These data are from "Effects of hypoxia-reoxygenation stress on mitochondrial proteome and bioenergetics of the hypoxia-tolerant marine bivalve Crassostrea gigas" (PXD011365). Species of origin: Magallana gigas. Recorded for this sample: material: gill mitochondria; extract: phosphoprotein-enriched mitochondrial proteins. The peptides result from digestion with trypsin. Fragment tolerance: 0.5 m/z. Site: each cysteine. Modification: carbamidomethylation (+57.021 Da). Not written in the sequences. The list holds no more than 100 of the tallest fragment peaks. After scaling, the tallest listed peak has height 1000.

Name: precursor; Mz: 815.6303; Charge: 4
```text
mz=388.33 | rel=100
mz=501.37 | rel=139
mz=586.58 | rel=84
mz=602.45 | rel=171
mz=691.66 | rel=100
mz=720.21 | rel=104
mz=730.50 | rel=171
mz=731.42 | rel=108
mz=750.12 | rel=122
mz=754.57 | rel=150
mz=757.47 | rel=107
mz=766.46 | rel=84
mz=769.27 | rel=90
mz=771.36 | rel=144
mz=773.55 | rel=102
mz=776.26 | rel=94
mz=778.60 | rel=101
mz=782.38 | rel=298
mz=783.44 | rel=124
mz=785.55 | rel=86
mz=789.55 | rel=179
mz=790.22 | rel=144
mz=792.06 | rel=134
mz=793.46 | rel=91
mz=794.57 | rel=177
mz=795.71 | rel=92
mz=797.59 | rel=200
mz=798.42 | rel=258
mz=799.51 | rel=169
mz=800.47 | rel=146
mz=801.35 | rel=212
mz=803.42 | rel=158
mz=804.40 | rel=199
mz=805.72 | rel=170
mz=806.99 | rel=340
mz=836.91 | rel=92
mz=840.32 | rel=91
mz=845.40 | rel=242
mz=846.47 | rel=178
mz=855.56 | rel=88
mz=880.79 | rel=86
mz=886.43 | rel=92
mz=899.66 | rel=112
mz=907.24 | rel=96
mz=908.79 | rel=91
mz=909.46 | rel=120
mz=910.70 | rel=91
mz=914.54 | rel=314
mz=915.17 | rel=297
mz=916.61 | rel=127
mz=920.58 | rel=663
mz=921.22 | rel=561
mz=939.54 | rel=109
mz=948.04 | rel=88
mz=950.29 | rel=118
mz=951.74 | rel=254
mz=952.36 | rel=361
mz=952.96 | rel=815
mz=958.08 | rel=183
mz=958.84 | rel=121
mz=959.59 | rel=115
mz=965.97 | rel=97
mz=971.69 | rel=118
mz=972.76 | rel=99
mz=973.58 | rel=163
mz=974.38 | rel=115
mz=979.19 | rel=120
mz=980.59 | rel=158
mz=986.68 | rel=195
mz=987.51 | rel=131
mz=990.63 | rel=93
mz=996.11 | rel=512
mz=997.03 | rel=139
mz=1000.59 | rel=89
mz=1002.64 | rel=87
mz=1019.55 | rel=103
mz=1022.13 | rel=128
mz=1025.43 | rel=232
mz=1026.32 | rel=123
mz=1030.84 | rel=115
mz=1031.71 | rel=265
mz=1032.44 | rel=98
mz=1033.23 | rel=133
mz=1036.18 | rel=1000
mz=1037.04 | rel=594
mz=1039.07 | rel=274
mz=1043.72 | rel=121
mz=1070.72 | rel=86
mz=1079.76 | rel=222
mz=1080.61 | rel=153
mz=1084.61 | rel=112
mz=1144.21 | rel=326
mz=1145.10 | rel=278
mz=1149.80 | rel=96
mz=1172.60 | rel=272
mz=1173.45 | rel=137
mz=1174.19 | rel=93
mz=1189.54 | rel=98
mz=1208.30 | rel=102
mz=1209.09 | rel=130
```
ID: APPGIMCIMDDVCATMHAVSEGADQTLLQK
Probability correct: 90%
Could also be: none
Modifications: only the fixed ones
Molecular formula: C135H223N37O46S5
Theoretical neutral mass: 3258.4851 Da
Error: +2.1 ppm
Matched intensity: 20%
Bonds covered: 12 of 29
Measured neutral mass: 3258.492 Da
Order not fixed by the main ion series: A1-I8, M9-V12, C13-A18, L28-K30
Fragment assignments: 388.33 y3 +LQK; 501.37 y4 +L; 602.45 y5 +T; 730.50 y6 +Q; 845.40 y7 +D; 916.61 y8 +A; 973.58 y9 +G; 1189.54 y11 +SE; 980.59 y18++; 840.32 b8; 986.68 b18++; 1036.18 b19++ +V; 1079.76 b20++ +S; 1144.21 b21++ +E; 1208.30 b23++ +GA; 1172.60 b22++ or y11-NH3; 974.38 y9 isotope